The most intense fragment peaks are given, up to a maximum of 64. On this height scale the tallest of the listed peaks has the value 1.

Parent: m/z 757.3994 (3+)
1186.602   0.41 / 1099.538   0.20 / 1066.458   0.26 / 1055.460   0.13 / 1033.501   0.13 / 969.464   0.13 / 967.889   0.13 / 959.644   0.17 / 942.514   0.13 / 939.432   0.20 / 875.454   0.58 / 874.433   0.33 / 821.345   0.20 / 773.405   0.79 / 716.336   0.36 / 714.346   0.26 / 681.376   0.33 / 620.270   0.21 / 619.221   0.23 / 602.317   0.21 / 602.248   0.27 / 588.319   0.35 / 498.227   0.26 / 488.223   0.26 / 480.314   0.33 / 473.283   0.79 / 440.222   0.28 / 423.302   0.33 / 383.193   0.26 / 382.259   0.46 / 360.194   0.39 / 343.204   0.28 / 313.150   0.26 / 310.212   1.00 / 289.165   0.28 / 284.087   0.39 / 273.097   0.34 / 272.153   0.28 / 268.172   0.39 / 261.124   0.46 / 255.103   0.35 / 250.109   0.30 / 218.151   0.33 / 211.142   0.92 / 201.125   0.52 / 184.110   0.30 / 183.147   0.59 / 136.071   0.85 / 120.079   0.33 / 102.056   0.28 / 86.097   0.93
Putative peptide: GLPLVLLTNYPSQTGQDLANR
Posterior probability: 0.90
Competing matches: none in contention
PTMs: none
Chemical formula: C100H164N28O32
Theoretical neutral mass: 2269.2066 Da
Intensity explained: 33%
Backbone bonds with an ion: 8 of 20
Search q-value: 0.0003
Source protein: Ribonucleotide monophosphatase NagD (nagD, P0AF25)
Residues: 35-55
Fragment annotation: 289.165 is y2, 360.194 is y3, 473.283 is y4, 588.319 is y5, 773.405 is y7, 874.433 is y8, 1186.602 is y11, 480.314 is b5, 310.212 is PLV internal, 313.150 is PSQ internal, 423.302 is LPLV internal, 86.097 is imm(L/I)

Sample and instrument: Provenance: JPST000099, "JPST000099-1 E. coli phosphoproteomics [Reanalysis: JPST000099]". In terms of species, the sample is from Escherichia coli. Sample details: extract: phosphopeptide enrichment. The digestion used trypsin. Instrument used: TripleTOF 5600.